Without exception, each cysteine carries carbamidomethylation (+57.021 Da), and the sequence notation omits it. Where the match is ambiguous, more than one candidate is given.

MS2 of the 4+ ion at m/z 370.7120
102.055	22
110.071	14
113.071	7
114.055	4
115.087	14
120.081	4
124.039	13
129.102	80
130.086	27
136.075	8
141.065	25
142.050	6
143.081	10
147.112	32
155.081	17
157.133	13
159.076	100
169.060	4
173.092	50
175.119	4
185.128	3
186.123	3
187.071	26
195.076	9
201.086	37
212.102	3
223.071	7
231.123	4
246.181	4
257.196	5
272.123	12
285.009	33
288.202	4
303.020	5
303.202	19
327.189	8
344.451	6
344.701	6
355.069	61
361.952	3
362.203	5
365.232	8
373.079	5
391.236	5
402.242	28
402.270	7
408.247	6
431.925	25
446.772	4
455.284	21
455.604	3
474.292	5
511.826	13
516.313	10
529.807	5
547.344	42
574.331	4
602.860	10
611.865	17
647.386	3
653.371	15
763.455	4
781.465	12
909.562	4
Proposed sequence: DAAEAIKKHNVGVK (almost certain)
Modified residues: none | Elemental formula: C64H110N20O20 | Monoisotopic mass: 1478.8205 Da | Error: -1.1 ppm | Share of listed intensity explained: 70% | Bonds covered: 13 of 13 | Protein's organism: Homo sapiens | Observed mass: 1478.819 Da | Stretches of unproven order: none
Labelled peaks:
102.055 imm(E)
110.071 imm(H)
115.087 internal-AA-CO
129.102 y1-H2O
130.086 y1-NH3
143.081 internal-AA
147.112 y1
157.133 internal-AI-CO
159.076 a2
169.060 b2-H2O
173.092 internal-AE-CO
185.128 internal-AI
187.071 b2
201.086 internal-AE
246.181 y2
257.196 internal-KK
272.123 internal-AAE
303.202 y3
327.189 y6++
365.232 y10+++
391.236 y7++
402.270 y4
408.247 y11+++
431.925 y12+++
446.772 y8-NH3++
455.284 y8++
455.604 y13+++
511.826 y9++
516.313 y5
547.344 y10++
602.860 y11-H2O++
611.865 y11++
647.386 y12++
653.371 y6
781.465 y7
909.562 y8

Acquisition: The sample originates from Homo sapiens. Sample conditions: method: strong cation exchange fractionation; extract: strong cation exchange peptide fraction; fraction: SCX fraction X. The proteins had been digested by trypsin. Ion dissociation was performed by HCD.